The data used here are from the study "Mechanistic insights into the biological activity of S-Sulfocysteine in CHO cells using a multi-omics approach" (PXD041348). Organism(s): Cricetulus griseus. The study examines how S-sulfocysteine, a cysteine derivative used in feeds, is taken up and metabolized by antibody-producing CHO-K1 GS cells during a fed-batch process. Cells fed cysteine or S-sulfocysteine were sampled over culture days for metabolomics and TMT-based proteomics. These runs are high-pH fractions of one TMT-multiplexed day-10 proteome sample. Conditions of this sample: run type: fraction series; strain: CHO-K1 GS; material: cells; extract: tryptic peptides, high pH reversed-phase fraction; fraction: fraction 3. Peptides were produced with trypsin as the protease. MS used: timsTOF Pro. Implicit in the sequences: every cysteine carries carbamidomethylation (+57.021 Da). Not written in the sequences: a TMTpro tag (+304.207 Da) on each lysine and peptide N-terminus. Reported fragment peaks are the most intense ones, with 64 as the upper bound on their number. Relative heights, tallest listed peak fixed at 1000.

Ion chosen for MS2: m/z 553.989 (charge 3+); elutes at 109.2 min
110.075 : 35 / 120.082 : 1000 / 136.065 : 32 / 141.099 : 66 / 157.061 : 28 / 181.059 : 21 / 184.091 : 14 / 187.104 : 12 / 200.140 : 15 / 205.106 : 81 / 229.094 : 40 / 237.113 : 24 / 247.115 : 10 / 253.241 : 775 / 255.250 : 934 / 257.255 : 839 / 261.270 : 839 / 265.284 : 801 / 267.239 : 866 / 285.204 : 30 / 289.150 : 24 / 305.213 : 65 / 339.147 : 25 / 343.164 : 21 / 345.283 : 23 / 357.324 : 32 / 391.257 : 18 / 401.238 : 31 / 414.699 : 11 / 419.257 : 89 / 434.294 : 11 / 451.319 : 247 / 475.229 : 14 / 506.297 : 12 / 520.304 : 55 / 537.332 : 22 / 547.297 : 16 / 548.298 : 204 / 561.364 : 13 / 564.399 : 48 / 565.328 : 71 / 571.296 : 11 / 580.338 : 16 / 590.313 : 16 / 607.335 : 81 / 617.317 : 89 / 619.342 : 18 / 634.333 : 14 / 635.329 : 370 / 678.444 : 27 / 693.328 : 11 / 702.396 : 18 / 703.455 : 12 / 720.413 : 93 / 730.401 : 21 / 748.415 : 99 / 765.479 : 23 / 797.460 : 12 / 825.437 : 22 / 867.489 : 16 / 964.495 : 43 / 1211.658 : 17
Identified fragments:
imm. F 120.08
tag ion 305.21
a1 391.26
b1 419.26
y1-NH3 434.29
y1 451.32
a2 520.30
b2 548.30
y2 564.40
a3 607.34
b3-H2O 617.32
b3 635.33
y3 678.44
b4-H2O 730.40
b4 748.42
y4 765.48
b6-H2O 964.50
Rank 1: NESIFSNIK
Certainty: 0.99
Calculated monoisotopic mass: 1658.9489 Da
Share of listed intensity explained: 29%
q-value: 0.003
Precursor neutral mass: 1658.945 Da
Termini: one end was not made by the enzyme
Order taken from the database: none